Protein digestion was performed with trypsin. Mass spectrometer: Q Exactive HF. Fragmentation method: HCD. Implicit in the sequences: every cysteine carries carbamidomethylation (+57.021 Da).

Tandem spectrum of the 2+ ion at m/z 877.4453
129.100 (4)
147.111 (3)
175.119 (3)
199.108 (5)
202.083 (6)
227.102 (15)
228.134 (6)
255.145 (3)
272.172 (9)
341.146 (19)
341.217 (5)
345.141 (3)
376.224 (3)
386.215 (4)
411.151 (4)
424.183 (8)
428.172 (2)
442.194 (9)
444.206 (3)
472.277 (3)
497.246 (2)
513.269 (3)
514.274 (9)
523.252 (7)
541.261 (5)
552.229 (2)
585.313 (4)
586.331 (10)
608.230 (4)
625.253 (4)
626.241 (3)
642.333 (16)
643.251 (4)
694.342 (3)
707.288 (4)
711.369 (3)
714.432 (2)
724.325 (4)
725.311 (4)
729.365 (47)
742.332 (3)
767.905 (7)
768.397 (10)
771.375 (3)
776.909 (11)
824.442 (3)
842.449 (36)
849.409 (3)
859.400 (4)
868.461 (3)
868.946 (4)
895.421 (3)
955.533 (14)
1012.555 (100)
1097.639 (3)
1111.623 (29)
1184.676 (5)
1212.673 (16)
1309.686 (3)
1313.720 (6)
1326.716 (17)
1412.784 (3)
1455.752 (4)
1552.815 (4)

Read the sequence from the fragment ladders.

The precursor ion at m/z 877.4453 carries charge 2+, so its neutral mass is 1752.876 Da.

y fragments, read from the C-terminus, starting with one water and one proton (19.018):
y1 175.119: +156.101 = R
y2 272.172: +97.053 = P
y3 386.215: +114.043 = N
y 514.274: +128.059 = a gap, perhaps Q, or A + G
y 585.313: +71.039 = A
y 642.333: +57.020 = G
y 729.365: +87.032 = S
y 842.449: +113.084 = L/I
y 955.533: +113.084 = L/I
y 1012.555: +57.022 = G
y 1111.623: +99.068 = V
y 1212.673: +101.050 = T
y 1326.716: +114.043 = N
y 1455.752: +129.036 = E
y 1552.815: +97.063 = P
Interval from the last y ion to the full peptide (MH+): 201.07 = a gap, perhaps N + S

b ladder (N-terminus first), start = proton (1.007):
b2 202.083: +201.076 = a gap, perhaps N + S
b 742.332: +540.249 = a gap, left open

Combined: [201.076]PENTVGLLSGA[128.059]NPR. These steps give only the mass of each gap. L is written for L/I.

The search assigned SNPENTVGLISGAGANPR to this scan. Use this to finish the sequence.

The gap of 201.076 is SN, calculated 201.075.
The gap of 128.059 is GA, calculated 128.059.
Its calculated mass is 1752.875 Da, and the precursor gives 1752.876.

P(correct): 0.99
Explained peaks: 175.119 y1; 272.172 y2; 386.215 y3; 514.274 y5; 585.313 y6; 642.333 y7; 729.365 y8; 842.449 y9; 955.533 y10; 1012.555 y11; 1111.623 y12; 1212.673 y13; 1326.716 y14; 1455.752 y15; 1552.815 y16; 776.909 y16^2; 202.083 b2; 742.332 b7; 255.145 y2-NH3; 497.246 y5-NH3; 824.442 y9-H2O; 1309.686 y14-NH3; 767.905 y16-H2O^2; 768.397 y16-NH3^2; 411.151 b4-NH3; 625.253 b6-H2O; 626.241 b6-NH3; 724.325 b7-H2O; 725.311 b7-NH3; 895.421 b9-NH3; 199.108 internal PE-CO; 227.102 internal PE; 341.146 internal NPE; 345.141 internal ENT; 442.194 internal PENT; 541.261 internal PENTV